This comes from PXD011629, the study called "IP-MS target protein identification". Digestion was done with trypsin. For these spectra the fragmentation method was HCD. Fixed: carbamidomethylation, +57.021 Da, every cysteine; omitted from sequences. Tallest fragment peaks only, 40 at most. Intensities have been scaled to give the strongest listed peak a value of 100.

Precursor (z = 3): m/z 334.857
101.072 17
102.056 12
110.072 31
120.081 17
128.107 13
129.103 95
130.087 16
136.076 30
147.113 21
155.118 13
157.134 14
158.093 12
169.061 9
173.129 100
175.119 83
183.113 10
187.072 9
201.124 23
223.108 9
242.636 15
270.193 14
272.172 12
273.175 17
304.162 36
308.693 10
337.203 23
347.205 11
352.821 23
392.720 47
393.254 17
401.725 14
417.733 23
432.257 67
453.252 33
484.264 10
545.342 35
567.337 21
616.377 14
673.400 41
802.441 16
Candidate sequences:
  TVEGALKER	99%
Mods: none; Molecular formula: C42H75N13O15; Calculated monoisotopic mass: 1001.5506 Da; Share of listed intensity explained: 56%; Backbone bonds with an ion: 7 of 8; Protein's organism: Homo sapiens; Neutral mass: 1001.549 Da; Order not fixed by the main ion series: T1-V2
Explained peaks: E immonium (102.056), y1-NH3 (158.093), int. EG-H2O (169.061), a2 (173.129), y1 (175.119), b2-H2O (183.113), int. EG (187.072), b2 (201.124), y4^2 (273.175), y2 (304.162), y5^2 (308.693), y6^2 (337.203), y7-H2O^2 (392.720), y7^2 (401.725), y3 (432.257), y4 (545.342), y5 (616.377), y6 (673.400), y7 (802.441)